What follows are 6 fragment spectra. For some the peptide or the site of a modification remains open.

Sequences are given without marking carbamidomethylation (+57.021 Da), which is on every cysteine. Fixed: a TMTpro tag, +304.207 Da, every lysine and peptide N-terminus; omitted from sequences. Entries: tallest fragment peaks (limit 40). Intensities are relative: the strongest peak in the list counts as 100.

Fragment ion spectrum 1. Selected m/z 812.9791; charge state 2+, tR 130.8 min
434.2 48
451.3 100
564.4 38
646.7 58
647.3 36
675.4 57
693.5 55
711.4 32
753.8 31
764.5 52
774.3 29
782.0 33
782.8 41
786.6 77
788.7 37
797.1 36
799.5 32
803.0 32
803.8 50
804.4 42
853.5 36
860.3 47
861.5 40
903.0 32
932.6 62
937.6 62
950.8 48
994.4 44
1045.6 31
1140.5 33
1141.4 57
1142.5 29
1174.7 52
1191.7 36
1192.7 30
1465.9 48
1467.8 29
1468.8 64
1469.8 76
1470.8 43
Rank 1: ELQWALEK (0.99)
Ions assigned: y1 +K = 451.3, y3 +LE = 693.5, y4 +A = 764.5, y5 +W = 950.8, y7 +LQ = 1191.7, b1 +E = 434.2, b3 +LQ = 675.4, b5 +WA = 932.6, b6 +L = 1045.6, b7 +E = 1174.7, a3 = 647.3, precursor-H2O(2+) = 803.8, y7+i = 1192.7

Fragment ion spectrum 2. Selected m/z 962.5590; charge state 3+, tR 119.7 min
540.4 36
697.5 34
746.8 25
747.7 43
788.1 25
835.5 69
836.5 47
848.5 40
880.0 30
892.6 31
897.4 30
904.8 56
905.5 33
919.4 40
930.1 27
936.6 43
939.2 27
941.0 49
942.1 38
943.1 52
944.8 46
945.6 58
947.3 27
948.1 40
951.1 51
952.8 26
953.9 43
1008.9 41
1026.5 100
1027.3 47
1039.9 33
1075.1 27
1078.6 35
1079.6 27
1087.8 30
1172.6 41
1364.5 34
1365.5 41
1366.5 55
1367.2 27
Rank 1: NIKDVQSPGFLNEPLSSK (0.60)
Ions assigned: y5 = 835.5, y7 +NE = 1078.6, y11(2+) = 746.8, b7(2+) = 697.5, b11(2+) = 904.8, b13(2+) +NE = 1026.5, a3 = 936.6, b12-H2O(2+) or y15-H2O(2+) = 952.8, y5+i = 836.5

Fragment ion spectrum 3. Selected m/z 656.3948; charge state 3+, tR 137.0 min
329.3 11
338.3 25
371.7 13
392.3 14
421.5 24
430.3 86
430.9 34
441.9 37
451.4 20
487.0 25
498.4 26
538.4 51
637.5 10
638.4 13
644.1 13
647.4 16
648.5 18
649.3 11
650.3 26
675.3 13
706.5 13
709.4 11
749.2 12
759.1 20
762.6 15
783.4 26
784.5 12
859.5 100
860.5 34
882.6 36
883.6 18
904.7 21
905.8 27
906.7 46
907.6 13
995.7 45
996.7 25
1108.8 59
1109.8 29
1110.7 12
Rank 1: LSMFVLLPSHSK (0.99)
Ions assigned: y1 +K = 451.4, y2 +S = 538.4, y3 +H = 675.3, y3(2+) = 338.3, y4 +S = 762.6, y5 +P = 859.5, y5(2+) = 430.3, y6(2+) +L = 487.0, b4 = 783.4, b5 +V = 882.6, b5(2+) = 441.9, b6 +L = 995.7, b6(2+) = 498.4, b7 +L = 1108.8, b11(2+) = 759.1, b10-H2O(2+) = 706.5, b4+i = 784.5, y5+i = 860.5, b5+i = 883.6, b6+i = 996.7, b7+i = 1109.8

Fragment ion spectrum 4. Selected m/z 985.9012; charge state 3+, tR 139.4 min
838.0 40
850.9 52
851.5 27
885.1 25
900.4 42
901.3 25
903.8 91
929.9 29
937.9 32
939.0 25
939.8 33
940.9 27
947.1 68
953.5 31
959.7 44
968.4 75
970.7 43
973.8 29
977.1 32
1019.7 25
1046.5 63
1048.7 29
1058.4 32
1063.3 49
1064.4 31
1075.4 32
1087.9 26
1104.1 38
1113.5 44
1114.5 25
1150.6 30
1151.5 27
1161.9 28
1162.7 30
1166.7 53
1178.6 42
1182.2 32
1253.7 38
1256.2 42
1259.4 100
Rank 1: LKEALNSLSQLSYSTSSSK (0.90)
Ions assigned: y6 = 900.4, y8 +SY = 1150.6, y15(2+) = 953.5, b11(2+) = 903.8, b12(2+) +S = 947.1, b13-H2O(2+) = 1019.7, y6+i = 901.3, y8+i = 1151.5

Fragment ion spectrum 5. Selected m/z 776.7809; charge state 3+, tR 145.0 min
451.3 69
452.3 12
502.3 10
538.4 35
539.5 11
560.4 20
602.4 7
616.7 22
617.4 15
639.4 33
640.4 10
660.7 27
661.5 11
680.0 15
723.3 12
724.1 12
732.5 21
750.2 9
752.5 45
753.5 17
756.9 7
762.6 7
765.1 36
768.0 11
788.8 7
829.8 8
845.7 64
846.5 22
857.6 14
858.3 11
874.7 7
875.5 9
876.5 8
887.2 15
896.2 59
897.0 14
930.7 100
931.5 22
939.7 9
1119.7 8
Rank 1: GWITIDEISGSIITSK (0.99)
Ions assigned: y1 +K = 451.3, y2 +S = 538.4, y3 +T = 639.4, y4 +I = 752.5, b4 = 762.6, b5 +I = 875.5, b7 +DE = 1119.7, b8(2+) +I = 616.7, b9(2+) +S = 660.7, b11(2+) +GS = 732.5, b12(2+) +I = 788.8, b13(2+) +I = 845.7, b14(2+) +T = 896.2, b15(2+) +S = 939.7, b5-H2O = 857.6, b10-H2O(2+) = 680.0, b11-H2O(2+) = 723.3, b14-H2O(2+) = 887.2, b15-H2O(2+) = 930.7, y1+i = 452.3, y2+i = 539.5, y3+i = 640.4, y4+i = 753.5

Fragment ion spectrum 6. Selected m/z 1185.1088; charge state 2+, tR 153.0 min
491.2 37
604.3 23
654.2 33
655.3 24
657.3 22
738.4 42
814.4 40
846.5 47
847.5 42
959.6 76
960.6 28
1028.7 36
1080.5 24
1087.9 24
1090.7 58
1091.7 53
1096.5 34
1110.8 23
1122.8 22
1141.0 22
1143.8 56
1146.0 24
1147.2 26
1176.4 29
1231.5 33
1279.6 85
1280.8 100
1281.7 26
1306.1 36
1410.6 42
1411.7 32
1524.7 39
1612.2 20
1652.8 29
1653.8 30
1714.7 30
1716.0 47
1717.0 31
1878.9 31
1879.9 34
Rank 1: ADLLELMPLSEDFVWMR (0.90)
Ions assigned: y5 = 738.4, y10 = 1279.6, y11 +M = 1410.6, y13 +EL = 1652.8, y15 +LL = 1878.9, b2 +AD = 491.2, b3 +L = 604.3, b5 +LE = 846.5, b6 +L = 959.6, b7 +M = 1090.7, precursor-H2O(2+) = 1176.4, b6+i = 960.6, y11+i = 1411.7, y13+i = 1653.8, y15+i = 1879.9

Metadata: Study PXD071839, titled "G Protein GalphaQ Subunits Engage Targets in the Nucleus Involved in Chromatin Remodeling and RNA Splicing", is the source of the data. Sample source (organism): Homo sapiens. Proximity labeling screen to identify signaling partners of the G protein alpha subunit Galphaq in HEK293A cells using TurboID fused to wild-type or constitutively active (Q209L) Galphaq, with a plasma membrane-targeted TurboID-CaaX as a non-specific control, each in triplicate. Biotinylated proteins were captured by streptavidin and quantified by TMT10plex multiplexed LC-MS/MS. Protease: trypsin. The instrument was Orbitrap Fusion, and the fragmentation method was CID. MS2 resolution: low (0.5 m/z tolerance).